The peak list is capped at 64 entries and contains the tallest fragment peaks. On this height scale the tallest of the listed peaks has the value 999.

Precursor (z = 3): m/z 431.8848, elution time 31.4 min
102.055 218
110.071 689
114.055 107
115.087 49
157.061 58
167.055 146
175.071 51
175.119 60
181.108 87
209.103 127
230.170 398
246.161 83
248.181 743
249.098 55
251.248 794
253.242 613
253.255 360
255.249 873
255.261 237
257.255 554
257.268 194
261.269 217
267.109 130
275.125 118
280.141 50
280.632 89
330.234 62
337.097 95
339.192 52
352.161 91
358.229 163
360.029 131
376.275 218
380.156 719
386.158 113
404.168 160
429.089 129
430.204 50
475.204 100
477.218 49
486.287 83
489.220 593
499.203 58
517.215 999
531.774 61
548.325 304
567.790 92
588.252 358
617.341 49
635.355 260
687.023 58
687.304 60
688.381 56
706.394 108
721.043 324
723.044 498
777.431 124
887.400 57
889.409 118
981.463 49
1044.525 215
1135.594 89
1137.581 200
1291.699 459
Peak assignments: 376.275 y1+ +K[+229.1629]; 548.325 y3+ +DG; 635.355 y4+ +S; 706.394 y5+ +A; 777.431 y6+ +A; 114.055 b1+ +[+42.0106]-A; 380.156 b3+ +EH; 517.215 b4+ +H; 588.252 b5+ +A; 617.341 y4-H2O+; 688.381 y5-H2O+; 499.203 b4-H2O+; 352.161 a3+; 489.220 a4+; 280.141 int. HAA; 386.158 int. EHH-H2O; 404.168 int. EHH; 475.204 int. EHHA; 102.055 immonium E; 110.071 immonium H; 230.170 tag ion
Best candidate: [+42.0106]-AEHHAASDGK[+229.1629]
Chance of being right: 0.99
Elemental formula: C51[13C]4H85N16[15N]O19
Mass error: +1.0 ppm
Share of listed intensity explained: 40%
Backbone bonds with an ion: 7 of 9
Protein match: Dolichyl-diphosphooligosaccharide--protein glycosyltransferase subunit STT3B (A0A3Q2G7D5)
Position in protein: 2-11
Observed mass: 1292.633 Da
Residues whose order the peaks leave open: E2-H3, D8-G9

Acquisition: Taxonomy: Cyprinodon variegatus. Sample conditions: run type: fraction series; material: liver; sex: male; TMT mix: 5 ethinyl estradiol 100 ng/L pools and 5 solvent control (DMSO) pools; time: 7 days exposure. Cleaved with trypsin. MS instrument: LTQ Orbitrap Elite.